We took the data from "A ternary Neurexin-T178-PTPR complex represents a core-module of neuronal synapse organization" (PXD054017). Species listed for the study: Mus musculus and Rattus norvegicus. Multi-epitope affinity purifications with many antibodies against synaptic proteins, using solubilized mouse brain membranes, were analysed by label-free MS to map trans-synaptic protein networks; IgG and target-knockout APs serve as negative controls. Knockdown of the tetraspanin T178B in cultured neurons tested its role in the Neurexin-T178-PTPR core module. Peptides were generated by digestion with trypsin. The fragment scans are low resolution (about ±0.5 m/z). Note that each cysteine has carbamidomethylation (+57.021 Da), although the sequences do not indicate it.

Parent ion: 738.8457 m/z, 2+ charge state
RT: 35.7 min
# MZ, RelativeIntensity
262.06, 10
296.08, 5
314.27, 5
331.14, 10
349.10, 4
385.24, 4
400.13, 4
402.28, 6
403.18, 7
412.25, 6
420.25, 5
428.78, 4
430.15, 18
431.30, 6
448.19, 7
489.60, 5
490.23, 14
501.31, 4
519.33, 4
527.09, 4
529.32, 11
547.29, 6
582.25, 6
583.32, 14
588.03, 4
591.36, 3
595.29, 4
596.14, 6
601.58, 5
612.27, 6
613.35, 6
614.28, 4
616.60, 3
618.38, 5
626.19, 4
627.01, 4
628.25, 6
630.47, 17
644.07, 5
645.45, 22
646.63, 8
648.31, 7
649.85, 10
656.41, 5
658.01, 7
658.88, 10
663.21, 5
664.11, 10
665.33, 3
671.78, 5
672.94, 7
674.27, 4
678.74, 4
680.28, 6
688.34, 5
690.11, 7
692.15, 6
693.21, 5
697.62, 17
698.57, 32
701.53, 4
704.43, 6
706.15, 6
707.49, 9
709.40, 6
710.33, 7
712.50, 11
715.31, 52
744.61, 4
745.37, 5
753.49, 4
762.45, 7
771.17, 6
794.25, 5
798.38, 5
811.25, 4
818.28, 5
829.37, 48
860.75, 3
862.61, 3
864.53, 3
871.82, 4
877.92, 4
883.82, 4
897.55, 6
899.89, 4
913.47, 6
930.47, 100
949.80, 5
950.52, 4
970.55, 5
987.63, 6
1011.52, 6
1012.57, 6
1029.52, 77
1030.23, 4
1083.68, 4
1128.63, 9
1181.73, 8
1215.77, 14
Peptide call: FNSVVTNPQGHYN
ID confidence: confident
PTMs: none
Elemental formula: C65H93N19O21
Theoretical neutral mass: 1475.6793 Da
Precursor error: -1.7 ppm
Intensity explained: 50%
Cleavages seen: 9 of 12
Termini: one end was not made by the enzyme
Order not fixed by the main ion series: F1-N2, G10-H11, Y12-N13
Peak assignments: 930.47 = y8+, 1029.52 = y9+, 715.31 = y6+, 829.37 = y7+, 430.15 = b4-H2O+, 630.47 = b6-H2O+, 1215.77 = y11+, 490.23 = y4+, 529.32 = b5-H2O+, 331.14 = b3-H2O+, 262.06 = b2+, 1128.63 = y10+, 762.45 = b7+, 448.19 = b4+, 648.31 = b6+, 987.63 = b9+, 547.29 = b5+, 1011.52 = y9-H2O+, 913.47 = y8-NH3+, 745.37 = b7-NH3+, 420.25 = a4+, 970.55 = b9-NH3+, 296.08 = y2+, 618.38 = y5+, 519.33 = a5+